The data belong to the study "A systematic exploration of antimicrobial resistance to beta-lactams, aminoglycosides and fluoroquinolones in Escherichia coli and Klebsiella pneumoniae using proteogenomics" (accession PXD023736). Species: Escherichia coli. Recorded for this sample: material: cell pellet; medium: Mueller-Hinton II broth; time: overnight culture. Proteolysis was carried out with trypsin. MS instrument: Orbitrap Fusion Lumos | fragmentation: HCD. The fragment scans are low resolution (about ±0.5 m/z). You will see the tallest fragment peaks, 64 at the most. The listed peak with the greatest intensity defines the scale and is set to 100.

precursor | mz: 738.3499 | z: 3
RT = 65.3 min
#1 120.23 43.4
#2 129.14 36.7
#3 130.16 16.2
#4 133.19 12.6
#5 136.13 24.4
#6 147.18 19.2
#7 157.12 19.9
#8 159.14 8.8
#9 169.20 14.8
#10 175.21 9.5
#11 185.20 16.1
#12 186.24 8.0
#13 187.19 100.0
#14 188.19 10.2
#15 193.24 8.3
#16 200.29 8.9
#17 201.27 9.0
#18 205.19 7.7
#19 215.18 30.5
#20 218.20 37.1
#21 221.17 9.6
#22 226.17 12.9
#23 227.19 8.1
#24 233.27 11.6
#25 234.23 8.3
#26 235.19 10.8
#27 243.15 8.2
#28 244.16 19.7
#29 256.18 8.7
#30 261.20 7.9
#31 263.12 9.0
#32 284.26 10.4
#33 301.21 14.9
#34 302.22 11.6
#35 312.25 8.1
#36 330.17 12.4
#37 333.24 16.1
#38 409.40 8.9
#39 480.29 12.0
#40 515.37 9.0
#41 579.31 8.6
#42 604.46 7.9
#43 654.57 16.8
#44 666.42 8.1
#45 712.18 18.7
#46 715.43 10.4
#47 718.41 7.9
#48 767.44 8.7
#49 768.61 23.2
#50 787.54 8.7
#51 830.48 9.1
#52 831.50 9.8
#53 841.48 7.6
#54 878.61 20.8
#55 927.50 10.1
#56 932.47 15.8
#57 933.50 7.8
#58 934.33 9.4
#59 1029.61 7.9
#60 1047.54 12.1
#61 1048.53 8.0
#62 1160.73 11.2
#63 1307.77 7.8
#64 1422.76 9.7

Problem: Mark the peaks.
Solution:
- 147.18: y(1)
- 218.20: y(2)
- 333.24: y(3)
- 718.41: y(6)
- 831.50: y(7)
- 932.47: y(8)
- 1047.54: y(9)
- 1160.73: y(10)
- 1307.77: y(11)
- 654.57: y(11)++
- 1422.76: y(12)
- 712.18: y(12)++
- 768.61: y(13)++
- 878.61: y(15)++
- 215.18: b(2)
- 330.17: b(3)
- 129.14: y(1)-H2O
- 1029.61: y(9)-H2O
- 312.25: b(3)-H2O
- 187.19: a(2)
- 515.37: b(5) or y(9)-H2O++
- 120.23: imm. F
- 136.13: imm. Y
- 1048.53: y(9) 13C

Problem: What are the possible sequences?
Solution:
1. DVDQGYLDFLDTLRNDDAK - 99%

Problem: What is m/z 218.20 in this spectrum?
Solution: m/z 218.20 is y(2): the last 2 residues (AK), charge 1+.